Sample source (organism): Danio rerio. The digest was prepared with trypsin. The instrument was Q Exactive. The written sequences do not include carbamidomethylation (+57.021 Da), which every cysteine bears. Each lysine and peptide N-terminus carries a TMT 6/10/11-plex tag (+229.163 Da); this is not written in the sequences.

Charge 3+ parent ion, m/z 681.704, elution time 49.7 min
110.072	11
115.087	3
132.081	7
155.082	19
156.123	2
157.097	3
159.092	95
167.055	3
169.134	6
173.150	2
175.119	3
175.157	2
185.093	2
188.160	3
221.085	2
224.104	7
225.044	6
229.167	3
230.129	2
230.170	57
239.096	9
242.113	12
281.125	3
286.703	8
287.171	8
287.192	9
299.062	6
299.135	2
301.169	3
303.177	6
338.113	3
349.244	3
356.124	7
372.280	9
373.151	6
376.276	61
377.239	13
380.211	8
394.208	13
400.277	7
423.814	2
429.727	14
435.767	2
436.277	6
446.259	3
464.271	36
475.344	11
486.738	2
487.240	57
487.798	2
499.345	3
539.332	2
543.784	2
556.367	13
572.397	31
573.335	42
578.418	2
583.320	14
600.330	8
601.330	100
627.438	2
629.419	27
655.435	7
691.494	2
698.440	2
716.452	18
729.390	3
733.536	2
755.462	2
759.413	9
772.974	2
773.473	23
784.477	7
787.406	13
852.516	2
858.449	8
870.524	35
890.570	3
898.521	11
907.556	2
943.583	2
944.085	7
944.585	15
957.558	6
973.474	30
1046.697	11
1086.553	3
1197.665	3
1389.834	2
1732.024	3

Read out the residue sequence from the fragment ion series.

Charge 3+ and m/z 681.704 put the neutral mass of the precursor at 2042.090 Da.

y ladder from the C-terminus, baseline water + proton = 19.018:
y1 376.276: +357.258 = K(+229.16)
y2 475.344: +99.068 = V
y3 572.397: +97.053 = P
y4 629.419: +57.022 = G
y5 716.452: +87.033 = S
y6 773.473: +57.021 = G
y7 870.524: +97.051 = P
y8 957.558: +87.034 = S
MH+ - last y ion: 1085.54 = a gap (residues unknown)

b series, N-terminal residue first, counted from a proton (1.007):
b1 377.239: +376.232 = F with the terminal +229.16
b2 464.271: +87.032 = S
b3 601.330: +137.059 = H
b4 787.406: +186.076 = W
b5 858.449: +71.043 = A
b6 973.474: +115.025 = D
b7 1086.553: +113.079 = L/I

This spectrum was matched to FSHWADLSPGSGPVK, which has a computed mass of 2042.099 Da. The masses do not tell L from I, so that choice is not read from the ladders.

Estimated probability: 99%
Assigned peaks: 110.07 [imm(H)], 155.08 [PG internal], 157.10 [SP-28 internal], 159.09 [imm(W)], 185.09 [SP internal], 224.10 [SPG-18 internal], 230.17 [whole tag], 242.11 [SPG internal], 286.70 [y3^2], 299.14 [PGSG internal], 301.17 [b3^2], 349.24 [a1], 373.15 [WAD internal], 376.28 [y1], 377.24 [b1], 394.21 [b4^2], 429.73 [b5^2], 435.77 [y7^2], 436.28 [a2], 446.26 [b2-18], 464.27 [b2], 475.34 [y2], 487.24 [b6^2], 543.78 [b7^2], 572.40 [y3], 573.34 [a3], 583.32 [b3-18], 601.33 [b3], 629.42 [y4], 698.44 [y5-18], 716.45 [y5], 755.46 [y6-18], 759.41 [a4], 773.47 [y6], 787.41 [b4], 852.52 [y7-18], 858.45 [b5], 870.52 [y7], 957.56 [y8], 973.47 [b6], 1086.55 [b7]